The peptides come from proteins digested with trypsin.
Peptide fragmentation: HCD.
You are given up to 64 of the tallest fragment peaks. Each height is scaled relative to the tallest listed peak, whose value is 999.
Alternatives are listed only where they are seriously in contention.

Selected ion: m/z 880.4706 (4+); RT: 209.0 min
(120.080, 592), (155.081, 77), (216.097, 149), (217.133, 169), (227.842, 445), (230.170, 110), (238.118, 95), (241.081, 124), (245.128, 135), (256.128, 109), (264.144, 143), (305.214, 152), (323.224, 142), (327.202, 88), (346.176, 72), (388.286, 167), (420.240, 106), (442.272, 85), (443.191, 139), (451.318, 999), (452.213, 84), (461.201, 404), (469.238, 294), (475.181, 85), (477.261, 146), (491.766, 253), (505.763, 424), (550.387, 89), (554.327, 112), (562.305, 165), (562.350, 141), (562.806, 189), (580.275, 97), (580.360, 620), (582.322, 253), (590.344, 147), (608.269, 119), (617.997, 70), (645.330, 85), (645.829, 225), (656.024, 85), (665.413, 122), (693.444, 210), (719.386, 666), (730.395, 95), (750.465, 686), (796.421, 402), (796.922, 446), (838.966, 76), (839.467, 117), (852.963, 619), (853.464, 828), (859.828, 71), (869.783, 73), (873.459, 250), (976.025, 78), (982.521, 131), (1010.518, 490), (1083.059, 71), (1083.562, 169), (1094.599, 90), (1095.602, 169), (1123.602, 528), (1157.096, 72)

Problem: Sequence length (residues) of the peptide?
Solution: Length: 27 residues.

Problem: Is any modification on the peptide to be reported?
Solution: Yes, report a TMTpro tag on the N-terminus and a TMTpro tag on K27.

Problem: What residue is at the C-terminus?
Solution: K = lysine.

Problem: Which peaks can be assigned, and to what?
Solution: 451.318: y1, 853.464: b14++ 13C, 750.465: y4, 719.386: b4, 580.360: y2, 852.963: b14++, 120.080: imm(F), 1123.602: b8, 1010.518: b7, 796.922: b13++ 13C, 505.763: b7++, 461.201: internal PFTD, 796.421: b13++, 469.238: internal PGTVN, 582.322: internal PGTVNI, 873.459: b6, 693.444: y3, 562.806: b8++ 13C, 1083.562: b18++ 13C, 217.133: internal PF-CO, 1095.602: a8, 562.305: b8++, 305.214: whole tag, 216.097: internal SQ, 590.344: b3, 477.261: b2, 562.350: a3, 245.128: internal PF, 982.521: a7, 608.269: internal PFTDF, 256.128: internal PGT, 420.240: b1, 238.118: internal PGT-H2O, 730.395: b12-H2O++, 1094.599: y7, 327.202: internal VNI, 155.081: internal PG, 346.176: internal PFT, 1083.059: b18++

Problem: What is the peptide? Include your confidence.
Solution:
* [+304.2071]-DGIEPGHIPGTVNIPFTDFLSQEGLEK[+304.2071] (prob. 99%)

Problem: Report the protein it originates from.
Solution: 3-mercaptopyruvate sulfurtransferase (MPST, P25325), residues 198 to 224.